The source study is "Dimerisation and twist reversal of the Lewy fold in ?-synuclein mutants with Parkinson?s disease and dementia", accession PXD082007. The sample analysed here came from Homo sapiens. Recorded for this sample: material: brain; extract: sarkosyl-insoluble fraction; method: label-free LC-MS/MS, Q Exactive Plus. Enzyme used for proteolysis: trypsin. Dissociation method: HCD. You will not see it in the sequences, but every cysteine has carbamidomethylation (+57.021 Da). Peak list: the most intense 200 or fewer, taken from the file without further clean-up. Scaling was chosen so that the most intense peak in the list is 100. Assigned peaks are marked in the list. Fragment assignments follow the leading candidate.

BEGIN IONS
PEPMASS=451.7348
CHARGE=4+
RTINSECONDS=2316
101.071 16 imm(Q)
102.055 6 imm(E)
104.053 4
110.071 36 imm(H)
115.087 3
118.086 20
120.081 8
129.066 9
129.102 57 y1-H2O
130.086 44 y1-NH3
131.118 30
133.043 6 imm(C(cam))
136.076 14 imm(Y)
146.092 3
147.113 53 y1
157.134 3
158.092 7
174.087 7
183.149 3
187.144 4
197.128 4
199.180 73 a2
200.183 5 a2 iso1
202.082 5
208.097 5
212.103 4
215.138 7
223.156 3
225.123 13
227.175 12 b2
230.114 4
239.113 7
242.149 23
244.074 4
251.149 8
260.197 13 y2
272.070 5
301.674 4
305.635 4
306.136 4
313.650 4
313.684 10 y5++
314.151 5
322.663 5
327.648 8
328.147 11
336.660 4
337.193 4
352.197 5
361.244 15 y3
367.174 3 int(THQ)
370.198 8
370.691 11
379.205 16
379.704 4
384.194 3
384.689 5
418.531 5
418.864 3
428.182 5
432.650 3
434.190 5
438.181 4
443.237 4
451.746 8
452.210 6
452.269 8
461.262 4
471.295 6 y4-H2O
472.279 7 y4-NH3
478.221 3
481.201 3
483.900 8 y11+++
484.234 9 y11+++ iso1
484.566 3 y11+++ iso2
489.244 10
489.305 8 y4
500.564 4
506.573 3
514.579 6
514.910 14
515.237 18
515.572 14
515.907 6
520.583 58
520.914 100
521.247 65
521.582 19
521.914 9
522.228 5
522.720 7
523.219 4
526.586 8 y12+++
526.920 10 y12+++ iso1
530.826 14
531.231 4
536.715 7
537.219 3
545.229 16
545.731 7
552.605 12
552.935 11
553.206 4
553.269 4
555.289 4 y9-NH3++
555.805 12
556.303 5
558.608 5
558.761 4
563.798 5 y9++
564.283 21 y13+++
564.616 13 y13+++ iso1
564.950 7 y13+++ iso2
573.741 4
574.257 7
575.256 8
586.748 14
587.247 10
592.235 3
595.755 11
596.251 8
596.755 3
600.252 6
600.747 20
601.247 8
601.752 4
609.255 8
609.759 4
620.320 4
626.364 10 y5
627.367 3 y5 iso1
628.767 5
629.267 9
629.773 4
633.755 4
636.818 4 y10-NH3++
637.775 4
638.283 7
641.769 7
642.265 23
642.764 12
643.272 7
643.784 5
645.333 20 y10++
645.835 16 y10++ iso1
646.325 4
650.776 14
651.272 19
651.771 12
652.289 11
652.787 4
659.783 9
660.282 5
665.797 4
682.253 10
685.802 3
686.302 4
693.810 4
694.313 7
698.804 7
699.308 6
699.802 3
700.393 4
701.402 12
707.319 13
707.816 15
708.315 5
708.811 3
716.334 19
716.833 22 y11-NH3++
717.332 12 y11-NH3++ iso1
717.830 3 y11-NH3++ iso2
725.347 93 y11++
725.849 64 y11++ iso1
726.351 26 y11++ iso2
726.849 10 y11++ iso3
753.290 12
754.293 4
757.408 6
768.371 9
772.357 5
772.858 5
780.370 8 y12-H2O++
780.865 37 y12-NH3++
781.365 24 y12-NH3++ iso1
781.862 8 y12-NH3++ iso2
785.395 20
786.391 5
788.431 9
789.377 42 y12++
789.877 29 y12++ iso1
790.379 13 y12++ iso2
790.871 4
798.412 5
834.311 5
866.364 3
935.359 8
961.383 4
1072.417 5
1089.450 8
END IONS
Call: ILQCYRENTHQTLK (confidence 0.99)
Chemical formula: C77H126N24O24S
Theoretical neutral mass: 1802.9098 Da
Precursor mass error: +0.2 ppm
Bonds covered: 10 of 13
Measured neutral mass: 1802.910 Da